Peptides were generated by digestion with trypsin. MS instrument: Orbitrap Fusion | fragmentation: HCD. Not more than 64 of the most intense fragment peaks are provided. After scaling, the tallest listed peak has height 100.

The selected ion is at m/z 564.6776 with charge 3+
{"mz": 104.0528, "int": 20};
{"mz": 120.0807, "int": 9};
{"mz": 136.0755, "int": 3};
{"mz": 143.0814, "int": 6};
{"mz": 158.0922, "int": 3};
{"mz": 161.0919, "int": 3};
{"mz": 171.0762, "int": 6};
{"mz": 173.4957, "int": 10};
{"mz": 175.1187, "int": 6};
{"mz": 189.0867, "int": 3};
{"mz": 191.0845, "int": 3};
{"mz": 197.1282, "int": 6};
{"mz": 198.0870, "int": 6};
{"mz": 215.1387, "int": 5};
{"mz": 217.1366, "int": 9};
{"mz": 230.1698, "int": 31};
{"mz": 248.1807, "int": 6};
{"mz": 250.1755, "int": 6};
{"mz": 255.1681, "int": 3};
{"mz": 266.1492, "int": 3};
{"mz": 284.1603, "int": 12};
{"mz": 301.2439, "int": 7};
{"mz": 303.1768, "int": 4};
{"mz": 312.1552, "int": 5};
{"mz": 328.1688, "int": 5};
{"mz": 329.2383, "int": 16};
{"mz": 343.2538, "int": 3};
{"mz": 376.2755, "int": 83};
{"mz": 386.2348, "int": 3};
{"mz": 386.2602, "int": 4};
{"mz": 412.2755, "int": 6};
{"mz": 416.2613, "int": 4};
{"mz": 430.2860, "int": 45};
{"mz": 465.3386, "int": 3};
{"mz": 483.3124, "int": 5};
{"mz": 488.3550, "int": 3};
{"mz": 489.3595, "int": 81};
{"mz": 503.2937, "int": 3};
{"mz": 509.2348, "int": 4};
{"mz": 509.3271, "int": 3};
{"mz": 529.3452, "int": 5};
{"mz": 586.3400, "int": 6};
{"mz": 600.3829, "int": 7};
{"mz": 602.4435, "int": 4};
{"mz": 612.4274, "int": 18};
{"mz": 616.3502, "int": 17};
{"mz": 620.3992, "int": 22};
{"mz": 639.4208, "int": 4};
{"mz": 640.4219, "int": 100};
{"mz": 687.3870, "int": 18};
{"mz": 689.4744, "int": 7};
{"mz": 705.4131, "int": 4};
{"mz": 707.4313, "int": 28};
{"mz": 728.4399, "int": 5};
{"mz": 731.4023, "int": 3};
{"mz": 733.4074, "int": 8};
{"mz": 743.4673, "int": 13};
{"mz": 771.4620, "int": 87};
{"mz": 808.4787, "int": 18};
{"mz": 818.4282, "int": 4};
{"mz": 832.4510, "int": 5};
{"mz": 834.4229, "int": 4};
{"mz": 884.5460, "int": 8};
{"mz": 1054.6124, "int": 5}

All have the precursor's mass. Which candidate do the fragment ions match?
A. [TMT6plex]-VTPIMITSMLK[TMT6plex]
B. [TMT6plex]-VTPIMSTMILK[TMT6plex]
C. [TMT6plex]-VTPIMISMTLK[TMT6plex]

A
A count of matched b and y ions gives 10 for A, 7 for B and 8 for C.

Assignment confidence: 0.99
Peak annotations:
ion	m/z
imm(M)	104.0528
internal TS-CO	161.0919
internal TS-H2O	171.0762
internal TS	189.0867
internal IT-H2O	197.1282
internal IT	215.1387
tag ion	230.1698
a(1)	301.2439
b(1)	329.2383
y(1)	376.2755
b(2)-H2O	412.2755
b(2)	430.2860
y(2)	489.3595
b(3)-H2O	509.3271
a(4)	612.4274
y(3)	620.3992
b(4)	640.4219
y(4)	707.4313
a(5)	743.4673
b(5)	771.4620
y(5)	808.4787
b(6)	884.5460
b(8)-H2O	1054.6124